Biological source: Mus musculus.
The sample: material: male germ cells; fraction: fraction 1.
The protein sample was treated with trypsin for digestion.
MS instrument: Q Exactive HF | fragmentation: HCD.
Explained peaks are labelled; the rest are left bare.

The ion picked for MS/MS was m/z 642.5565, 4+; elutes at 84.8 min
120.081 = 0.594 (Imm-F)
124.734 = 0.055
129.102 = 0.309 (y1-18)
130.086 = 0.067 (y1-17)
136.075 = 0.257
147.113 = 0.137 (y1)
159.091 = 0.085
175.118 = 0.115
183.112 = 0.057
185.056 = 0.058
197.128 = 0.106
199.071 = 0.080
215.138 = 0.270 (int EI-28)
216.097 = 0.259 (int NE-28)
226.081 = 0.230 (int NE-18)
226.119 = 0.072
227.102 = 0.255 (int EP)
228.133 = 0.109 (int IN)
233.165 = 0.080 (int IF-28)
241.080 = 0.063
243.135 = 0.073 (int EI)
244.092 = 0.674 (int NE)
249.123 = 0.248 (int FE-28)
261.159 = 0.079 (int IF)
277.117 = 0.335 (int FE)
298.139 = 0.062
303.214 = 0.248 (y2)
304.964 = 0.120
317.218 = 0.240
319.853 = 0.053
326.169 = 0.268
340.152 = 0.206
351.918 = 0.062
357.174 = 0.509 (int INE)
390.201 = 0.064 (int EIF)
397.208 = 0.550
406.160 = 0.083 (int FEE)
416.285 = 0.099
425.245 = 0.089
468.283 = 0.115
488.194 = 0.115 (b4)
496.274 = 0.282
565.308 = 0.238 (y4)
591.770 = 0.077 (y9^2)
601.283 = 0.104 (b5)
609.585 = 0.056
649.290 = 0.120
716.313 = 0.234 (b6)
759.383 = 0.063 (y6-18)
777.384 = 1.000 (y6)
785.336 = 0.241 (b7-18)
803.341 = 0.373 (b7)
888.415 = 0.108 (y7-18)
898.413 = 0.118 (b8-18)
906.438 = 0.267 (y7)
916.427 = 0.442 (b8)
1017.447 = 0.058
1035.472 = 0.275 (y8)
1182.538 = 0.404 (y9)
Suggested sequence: KEDDLDSLINEIFEEPDFDRK
Chance of being right: 99%
PTMs: none
Calculated monoisotopic mass: 2566.2075 Da
Precursor mass error: -4.1 ppm
Protein match: Cilia- and flagella-associated protein 418 (Cfap418, Q3UJP5)
Organism: Mus musculus
Stretches of unproven order: K1-D4, I9-I12, P16-D17, F18-D19